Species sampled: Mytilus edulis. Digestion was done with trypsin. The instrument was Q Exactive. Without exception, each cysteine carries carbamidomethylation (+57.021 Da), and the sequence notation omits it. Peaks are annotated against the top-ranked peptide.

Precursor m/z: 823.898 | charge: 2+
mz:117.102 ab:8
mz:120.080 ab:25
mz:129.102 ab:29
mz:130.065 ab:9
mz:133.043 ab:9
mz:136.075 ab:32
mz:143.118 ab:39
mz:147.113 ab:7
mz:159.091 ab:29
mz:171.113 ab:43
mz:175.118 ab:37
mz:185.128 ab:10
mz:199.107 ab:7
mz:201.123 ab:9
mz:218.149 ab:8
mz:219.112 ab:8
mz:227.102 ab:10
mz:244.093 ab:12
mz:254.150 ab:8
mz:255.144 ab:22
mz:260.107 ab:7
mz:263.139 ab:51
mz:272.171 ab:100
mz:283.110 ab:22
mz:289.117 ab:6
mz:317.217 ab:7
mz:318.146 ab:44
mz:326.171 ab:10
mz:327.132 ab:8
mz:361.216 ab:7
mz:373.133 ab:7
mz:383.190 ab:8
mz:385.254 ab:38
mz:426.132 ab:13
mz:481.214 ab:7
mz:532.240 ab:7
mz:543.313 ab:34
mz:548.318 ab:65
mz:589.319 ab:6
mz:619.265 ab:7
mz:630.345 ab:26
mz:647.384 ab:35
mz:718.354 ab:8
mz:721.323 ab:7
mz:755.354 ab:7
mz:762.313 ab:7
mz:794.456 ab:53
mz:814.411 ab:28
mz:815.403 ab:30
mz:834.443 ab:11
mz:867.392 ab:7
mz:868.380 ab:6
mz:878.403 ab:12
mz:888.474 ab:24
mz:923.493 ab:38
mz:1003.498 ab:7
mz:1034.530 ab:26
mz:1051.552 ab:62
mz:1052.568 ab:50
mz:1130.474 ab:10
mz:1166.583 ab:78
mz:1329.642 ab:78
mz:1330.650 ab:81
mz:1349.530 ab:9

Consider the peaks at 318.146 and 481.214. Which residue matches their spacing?
The interval measures 163.068 and matches tyrosine (Y), residue mass 163.063.

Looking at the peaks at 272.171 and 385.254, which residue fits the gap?
The spacing of 113.083 matches leucine or isoleucine (L/I), whose residue mass is 113.084.

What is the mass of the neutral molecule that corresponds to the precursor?
Mass (neutral) 1645.781 Da, computed as (m/z − 1.00728) × 2.

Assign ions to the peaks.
[(175.12, "y1"), (272.17, "y2"), (385.25, "y3"), (548.32, "y4"), (647.38, "y5"), (794.46, "y6"), (923.49, "y7"), (1051.55, "y8"), (1166.58, "y9"), (1329.64, "y10"), (171.11, "b2"), (318.15, "b3"), (481.21, "b4"), (255.14, "y2-NH3"), (1034.53, "y8-NH3"), (254.15, "b3-CH4SO"), (532.24, "b5-CH4SO"), (143.12, "a2"), (244.09, "DQ internal"), (263.14, "VY internal"), (373.13, "DQE internal"), (426.13, "M(+15.99)YD internal"), (120.08, "imm. F"), (136.08, "imm. Y"), (1330.65, "y10 isotope")]

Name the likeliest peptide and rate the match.
GIM(+15.99)YDQEFVYIPR [0.99]

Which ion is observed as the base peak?
That's y2 at m/z 272.171, in other words the last 2 residues (PR), charge 1+.